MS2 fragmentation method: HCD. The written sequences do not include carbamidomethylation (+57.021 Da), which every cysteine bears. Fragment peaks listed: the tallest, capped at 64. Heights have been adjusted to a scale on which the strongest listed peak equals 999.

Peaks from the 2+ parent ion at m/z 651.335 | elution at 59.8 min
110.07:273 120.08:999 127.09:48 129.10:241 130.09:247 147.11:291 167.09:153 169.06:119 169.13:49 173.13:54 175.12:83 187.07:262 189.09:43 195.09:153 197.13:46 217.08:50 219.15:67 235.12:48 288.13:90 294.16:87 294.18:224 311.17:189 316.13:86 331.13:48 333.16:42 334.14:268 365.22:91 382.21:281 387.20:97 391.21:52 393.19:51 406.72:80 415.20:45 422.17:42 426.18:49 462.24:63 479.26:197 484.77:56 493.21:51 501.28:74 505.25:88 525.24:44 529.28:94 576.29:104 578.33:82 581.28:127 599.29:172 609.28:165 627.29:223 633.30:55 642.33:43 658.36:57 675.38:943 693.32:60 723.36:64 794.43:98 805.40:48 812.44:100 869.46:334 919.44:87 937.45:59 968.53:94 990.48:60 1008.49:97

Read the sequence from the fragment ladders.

Charge 2+ and m/z 651.335 put the neutral mass of the precursor at 1300.655 Da.

y ladder (C-terminus first), start = water + proton (19.018):
y1 147.11: +128.09 = K
y2 294.18: +147.07 = F
y3 365.22: +71.04 = A
y4 479.26: +114.04 = N
y5 578.33: +99.07 = V
y6 675.38: +97.05 = P
y7 812.44: +137.06 = H
y8 869.46: +57.02 = G
y9 968.53: +99.07 = V
Subtract the last y ion from the whole peptide (MH+): 333.13 = a gap, perhaps F + W, or M(+15.99) + W

We read the b series from the N-terminus, starting from a proton (1.007):
b? 187.07: +186.06 = a gap, perhaps W, or A + D, or E + G
b? 334.14: +147.07 = F
b? 627.29: +293.15 = a gap, perhaps H + R
b? 937.45: +310.16 = an open gap
b? 1008.49: +71.04 = A
The whole peptide (MH+ - H2O) lies 275.16 above the last b ion, matching a gap, perhaps F + K

Putting the steps together: <gap 186.06>FVGHPVNAFK. This is not a full sequence.

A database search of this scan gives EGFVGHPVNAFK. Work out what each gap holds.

Gap 186.06 -> EG (186.064)
The peptide's calculated mass is 1300.656 Da.

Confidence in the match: confident
What each peak is:
y1 147.11
y2 294.18
y3 365.22
y4 479.26
y5 578.33
y6 675.38
y7 812.44
y7(2+) 406.72
y8 869.46
y9 968.53
y9(2+) 484.77
b2 187.07
b3 334.14
b6 627.29
b9 937.45
b10 1008.49
y1-18 129.10
y1-17 130.09
y4-17 462.24
y6-17 658.36
b2-18 169.06
b3-18 316.13
b4-18 415.20
b6-18 609.28
b8-18 805.40
b9-18 919.44
b10-18 990.48
a6 599.29
precursor-18(2+) 642.33
internal GH-28 167.09
internal PV-28 169.13
internal GH 195.09
internal PV 197.13
internal HP 235.12
internal VGH 294.16
internal PVN 311.17
internal NAF 333.16
internal PVNA 382.21
internal VGHP 391.21
internal PVNAF 529.28
Imm-H 110.07
Imm-F 120.08
Probably mixed in: SENLYSIACDK (2+, m/z 650.30): b2 217.08, b3 331.13, y3 422.17, y4 493.21, y6 693.32